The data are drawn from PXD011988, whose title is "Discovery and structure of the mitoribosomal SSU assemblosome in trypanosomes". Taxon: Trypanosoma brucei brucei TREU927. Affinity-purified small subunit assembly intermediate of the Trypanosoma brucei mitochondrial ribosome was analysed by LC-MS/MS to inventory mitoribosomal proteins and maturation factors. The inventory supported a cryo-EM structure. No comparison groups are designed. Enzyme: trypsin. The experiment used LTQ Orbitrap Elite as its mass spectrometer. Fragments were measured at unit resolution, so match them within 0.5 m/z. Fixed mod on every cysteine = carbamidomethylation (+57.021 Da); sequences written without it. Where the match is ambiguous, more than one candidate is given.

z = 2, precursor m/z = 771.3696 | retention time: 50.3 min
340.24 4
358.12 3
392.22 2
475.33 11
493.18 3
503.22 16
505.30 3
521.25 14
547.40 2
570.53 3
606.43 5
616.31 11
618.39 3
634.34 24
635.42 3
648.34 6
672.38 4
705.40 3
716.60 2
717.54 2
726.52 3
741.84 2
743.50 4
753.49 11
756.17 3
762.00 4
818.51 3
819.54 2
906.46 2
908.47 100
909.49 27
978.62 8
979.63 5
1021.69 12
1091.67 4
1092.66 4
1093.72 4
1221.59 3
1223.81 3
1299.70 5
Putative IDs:
#1 EIDYLPYTDLN[Deamidated]GK 95%
Mods: deamidation on N11 | Precursor mass error: -3.3 ppm | Matched intensity: 72% | Bonds covered: 6 of 12 | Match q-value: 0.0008 | From protein: Uncharacterized protein (Tb06.3A7.1270, Q585A3) | Neutral mass: 1540.725 Da | Residues the ladder does not order: E1-I2, P6-Y7, D9-K13
Peak labels: b3-H2O 340.24, b3 358.12, a4 493.18, b4-H2O 503.22, b4 521.25, y5 547.40, a5 606.43, b5-H2O 616.31, b5 634.34, b5 M+1 635.42, y6 648.34, y8 908.47, y8 M+1 909.49, y9 1021.69, b9-H2O 1092.66, y11 1299.70